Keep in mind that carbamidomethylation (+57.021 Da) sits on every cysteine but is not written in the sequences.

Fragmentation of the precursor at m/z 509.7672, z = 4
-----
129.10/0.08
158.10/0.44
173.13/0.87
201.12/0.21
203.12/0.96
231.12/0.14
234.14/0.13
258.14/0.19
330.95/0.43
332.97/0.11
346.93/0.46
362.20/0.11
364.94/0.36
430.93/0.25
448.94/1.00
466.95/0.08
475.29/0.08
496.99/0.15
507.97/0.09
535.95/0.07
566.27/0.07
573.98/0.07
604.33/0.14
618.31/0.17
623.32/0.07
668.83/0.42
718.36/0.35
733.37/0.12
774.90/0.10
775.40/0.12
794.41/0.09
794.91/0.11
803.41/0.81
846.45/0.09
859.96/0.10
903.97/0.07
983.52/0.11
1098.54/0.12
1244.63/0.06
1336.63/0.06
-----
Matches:
  MVSLGLVTHDHLEEIQSK [0.99]
Mods: none
Calculated mass: 2035.0408 Da
Precursor error: -0.6 ppm
Matched intensity: 61%
Protein match: PHD finger protein 21A (PHF21A, Q96BD5)
Measured neutral mass: 2035.040 Da
Order not shown by the fragments: M1-V2, S17-K18
Peak identities: 129.10: y1-H2O, 173.13: int. SL-CO, 201.12: int. SL, 203.12: a2, 231.12: b2, 234.14: y2, 258.14: int. SLG, 362.20: y3, 475.29: y4, 535.95: y14(3+), 604.33: y5, 618.31: y10(2+), 668.83: y11(2+), 718.36: y12(2+), 733.37: y6, 774.90: y13(2+), 775.40: y13(2+) 13C, 794.41: y14-H2O(2+), 794.91: y14-NH3(2+), 803.41: y14(2+), 846.45: y7, 859.96: y15(2+), 983.52: y8, 1098.54: y9, 1336.63: y11

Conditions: Sample source (organism): Homo sapiens. The data were collected using HCD fragmentation.